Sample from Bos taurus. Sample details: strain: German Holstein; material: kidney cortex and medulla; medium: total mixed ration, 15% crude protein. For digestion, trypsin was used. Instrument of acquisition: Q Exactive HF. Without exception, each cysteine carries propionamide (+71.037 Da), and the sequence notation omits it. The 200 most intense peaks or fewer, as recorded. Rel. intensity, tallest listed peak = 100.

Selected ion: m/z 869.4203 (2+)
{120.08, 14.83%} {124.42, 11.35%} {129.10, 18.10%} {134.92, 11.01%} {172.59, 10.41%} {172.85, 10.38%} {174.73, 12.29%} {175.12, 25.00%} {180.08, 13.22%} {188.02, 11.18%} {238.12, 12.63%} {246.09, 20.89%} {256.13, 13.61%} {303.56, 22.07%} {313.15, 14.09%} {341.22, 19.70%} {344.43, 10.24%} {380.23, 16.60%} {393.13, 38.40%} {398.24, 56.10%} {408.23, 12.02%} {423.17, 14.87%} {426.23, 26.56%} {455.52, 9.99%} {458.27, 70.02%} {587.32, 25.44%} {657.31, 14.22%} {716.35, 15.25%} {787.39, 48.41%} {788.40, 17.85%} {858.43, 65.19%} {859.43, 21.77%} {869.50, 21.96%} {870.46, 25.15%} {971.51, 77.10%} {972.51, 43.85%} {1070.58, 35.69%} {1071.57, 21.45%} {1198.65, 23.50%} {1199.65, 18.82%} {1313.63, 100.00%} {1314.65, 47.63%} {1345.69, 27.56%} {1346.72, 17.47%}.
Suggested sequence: NMM[Oxidation]FQVLAAEEPSVR
Estimated confidence: confident
Modifications: oxidation on M3 | Elemental formula: C74H120N20O24S2 | Calculated mass: 1736.8226 Da | Error: +2.0 ppm | Share of listed intensity explained: 54% | Bond coverage: 11 of 14 | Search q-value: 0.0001 | Source protein: Sepiapterin reductase (SPR, Q17QK8) | Protein positions: 184-198 | Protein's organism: Bos taurus | Order not fixed by the main ion series: N1-M2, P12-V14
Peak annotations: y_1 175.12; y_4 458.27; y_5 587.32; y_6 716.35; y_7 787.39; y_8 858.43; y_9 971.51; y_10 1070.58; y_11 1198.65; y_12 1345.69; b_2 246.09; b_3 393.13; int(M[Oxidation]FQ) 423.17; imm. F 120.08; y_7 iso1 788.40; y_8 iso1 859.43; y_9 iso1 972.51; y_10 iso1 1071.57; y_11 iso1 1199.65
Likely interfering peptide: GPTGIPGDIESCLSPPK, 2+, precursor 869.94. Ions: b_3 256.13; b_4 313.15; y_3 341.22; b_5 426.23